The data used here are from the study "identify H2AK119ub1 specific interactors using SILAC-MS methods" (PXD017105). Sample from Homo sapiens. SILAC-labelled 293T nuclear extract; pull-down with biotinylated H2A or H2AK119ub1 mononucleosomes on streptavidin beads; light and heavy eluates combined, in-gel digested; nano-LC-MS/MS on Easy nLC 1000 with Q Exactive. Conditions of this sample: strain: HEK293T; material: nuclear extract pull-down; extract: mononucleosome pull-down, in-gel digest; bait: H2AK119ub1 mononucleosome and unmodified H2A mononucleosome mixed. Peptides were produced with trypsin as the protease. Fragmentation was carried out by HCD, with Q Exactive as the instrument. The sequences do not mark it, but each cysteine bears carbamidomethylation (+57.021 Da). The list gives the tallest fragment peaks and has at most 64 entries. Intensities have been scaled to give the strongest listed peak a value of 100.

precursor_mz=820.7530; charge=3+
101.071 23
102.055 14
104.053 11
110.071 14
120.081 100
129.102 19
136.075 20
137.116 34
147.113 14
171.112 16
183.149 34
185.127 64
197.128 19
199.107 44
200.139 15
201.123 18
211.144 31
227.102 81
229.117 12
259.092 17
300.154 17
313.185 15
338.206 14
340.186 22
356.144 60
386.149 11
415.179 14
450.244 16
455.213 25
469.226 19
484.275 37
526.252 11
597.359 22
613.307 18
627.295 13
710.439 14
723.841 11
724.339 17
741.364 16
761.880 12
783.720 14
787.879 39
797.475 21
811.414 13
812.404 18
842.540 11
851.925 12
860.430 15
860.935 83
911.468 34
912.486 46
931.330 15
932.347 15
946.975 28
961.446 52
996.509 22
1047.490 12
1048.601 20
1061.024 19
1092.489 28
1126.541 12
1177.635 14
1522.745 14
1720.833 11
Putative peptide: LPEEVATPTTDEEK[+8.0142]DSLIAIDR[+10.0083]
Confidence in the match: near certain, 99%
Monoisotopic mass: 2459.2398 Da; Precursor mass error: -1.1 ppm; Matched intensity: 48%; Bonds covered: 17 of 21; Protein: DNA-directed RNA polymerase I subunit RPA1 (POLR1A, O95602); Protein's organism: Homo sapiens; Observed mass: 2459.237 Da
Annotation:
102.06	immonium E
183.15	a2
185.13	y1
211.14	b2
300.15	y2
340.19	b3
356.14	int PEE
415.18	int PTTD
455.21	int PEEV
469.23	b4
484.28	y4
597.36	y5
627.30	int PEEVAT
710.44	y6
761.88	y13++
797.48	y7
812.40	y14++
851.93	y15-H2O++
860.94	y15++
911.47	y16++
912.49	y8
946.98	y17++
996.51	y18++
1048.60	y9
1061.02	y19++
1177.64	y10
1522.75	y13
1720.83	y15